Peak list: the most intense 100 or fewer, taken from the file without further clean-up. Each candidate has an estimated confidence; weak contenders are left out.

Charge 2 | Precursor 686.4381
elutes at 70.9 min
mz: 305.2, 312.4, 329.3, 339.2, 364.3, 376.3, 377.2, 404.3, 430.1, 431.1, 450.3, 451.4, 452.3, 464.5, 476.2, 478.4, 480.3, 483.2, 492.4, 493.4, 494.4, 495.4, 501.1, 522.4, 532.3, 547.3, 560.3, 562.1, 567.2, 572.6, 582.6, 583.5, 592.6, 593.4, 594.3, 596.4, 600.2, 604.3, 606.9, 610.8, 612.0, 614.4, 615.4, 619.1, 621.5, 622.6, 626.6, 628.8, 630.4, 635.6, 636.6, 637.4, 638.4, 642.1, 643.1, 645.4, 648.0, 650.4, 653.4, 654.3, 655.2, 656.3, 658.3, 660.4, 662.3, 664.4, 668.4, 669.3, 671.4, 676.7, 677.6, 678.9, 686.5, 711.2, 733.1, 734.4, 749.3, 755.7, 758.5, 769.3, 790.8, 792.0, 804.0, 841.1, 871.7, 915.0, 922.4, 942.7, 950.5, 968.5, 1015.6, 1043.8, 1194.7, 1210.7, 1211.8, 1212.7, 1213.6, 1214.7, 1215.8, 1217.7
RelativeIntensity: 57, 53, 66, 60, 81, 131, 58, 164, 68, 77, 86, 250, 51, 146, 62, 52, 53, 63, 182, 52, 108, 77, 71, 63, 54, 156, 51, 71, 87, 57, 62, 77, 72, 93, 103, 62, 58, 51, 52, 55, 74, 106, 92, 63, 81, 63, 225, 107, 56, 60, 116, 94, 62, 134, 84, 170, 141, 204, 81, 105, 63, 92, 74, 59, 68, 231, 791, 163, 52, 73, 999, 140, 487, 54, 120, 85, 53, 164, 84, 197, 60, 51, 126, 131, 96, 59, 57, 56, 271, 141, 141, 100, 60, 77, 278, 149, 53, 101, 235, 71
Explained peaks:
677.6,p-H2O^2+
645.4,b3
404.3,b1
968.5,y9
376.3,a1
614.4,y6
1043.8,b7
871.7,b5
758.5,b4
364.3,y7^2+
430.1,y4
329.3,y3
483.2,y5-H2O
596.4,y6-H2O
942.7,b6
532.3,b2
Possible sequences:
1) [+304.2071]-VQLIIATPGR, firm
Mods: a TMTpro tag on the N-terminus
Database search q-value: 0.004
Organism: Drosophila melanogaster

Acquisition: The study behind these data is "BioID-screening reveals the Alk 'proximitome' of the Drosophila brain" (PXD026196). Organism: Drosophila melanogaster. Streptavidin pull-down of biotinylated proteins from larval brains, on-bead LysC/trypsin digestion, TMTpro labelling, high-pH reversed-phase fractionation; nanoLC C18 on Orbitrap Fusion Lumos, data-dependent SPS-MS3 reporter quantitation. Sample details: material: larval brain; extract: streptavidin pull-down of biotinylated proteins. The protease used was trypsin. Instrument used: Orbitrap Fusion Lumos. Fragmentation used: CID. Fragment tolerance: 0.5 m/z.